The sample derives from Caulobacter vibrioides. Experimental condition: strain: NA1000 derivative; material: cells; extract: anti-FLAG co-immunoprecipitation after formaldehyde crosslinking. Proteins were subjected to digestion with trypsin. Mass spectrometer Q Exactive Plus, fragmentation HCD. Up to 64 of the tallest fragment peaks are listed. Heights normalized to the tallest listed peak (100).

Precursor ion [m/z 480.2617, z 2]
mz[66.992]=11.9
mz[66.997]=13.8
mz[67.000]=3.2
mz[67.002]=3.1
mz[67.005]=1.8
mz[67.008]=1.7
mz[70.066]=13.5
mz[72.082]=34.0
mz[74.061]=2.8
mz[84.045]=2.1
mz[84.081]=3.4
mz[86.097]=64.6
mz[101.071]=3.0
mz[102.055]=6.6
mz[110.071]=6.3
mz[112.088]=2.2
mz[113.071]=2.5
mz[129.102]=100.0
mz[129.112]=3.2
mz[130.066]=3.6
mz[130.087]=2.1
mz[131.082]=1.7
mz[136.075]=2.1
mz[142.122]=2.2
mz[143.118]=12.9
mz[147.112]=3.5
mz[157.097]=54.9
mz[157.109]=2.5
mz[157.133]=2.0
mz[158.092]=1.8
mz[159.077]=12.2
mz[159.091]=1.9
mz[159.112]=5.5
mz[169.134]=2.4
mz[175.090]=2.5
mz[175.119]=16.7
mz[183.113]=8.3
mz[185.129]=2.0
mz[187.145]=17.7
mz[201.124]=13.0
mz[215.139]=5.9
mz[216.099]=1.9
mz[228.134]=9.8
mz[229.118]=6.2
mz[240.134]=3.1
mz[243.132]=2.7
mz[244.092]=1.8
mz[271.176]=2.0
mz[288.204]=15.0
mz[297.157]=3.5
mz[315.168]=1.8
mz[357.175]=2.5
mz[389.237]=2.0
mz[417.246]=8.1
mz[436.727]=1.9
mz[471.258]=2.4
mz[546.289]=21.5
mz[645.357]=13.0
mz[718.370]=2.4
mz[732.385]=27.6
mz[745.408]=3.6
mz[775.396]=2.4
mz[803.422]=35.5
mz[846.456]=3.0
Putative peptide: GVASVEELR
Confidence: very high, 99%
Error: +0.5 ppm
Bond coverage: 7 of 8
Neutral mass: 958.509 Da
Assigned peaks:
72.08: Imm-V
84.05: Imm-E-H2O
86.10: Imm-L/I
102.06: Imm-E
112.09: Imm-R-NH3
129.10: a(2)
129.11: Imm-R
131.08: AS-CO internal
157.10: b(2)
157.11: y(1)-H2O
158.09: y(1)-NH3
159.08: AS internal
175.12: y(1)
201.12: VE-CO internal
215.14: EL-CO internal
228.13: b(3)
229.12: VE internal
243.13: EL internal
271.18: y(2)-NH3
288.20: y(2)
297.16: b(4)-H2O
315.17: b(4)
417.25: y(3)
471.26: precursor-H2O++
546.29: y(4)
645.36: y(5)
732.39: y(6)
803.42: y(7)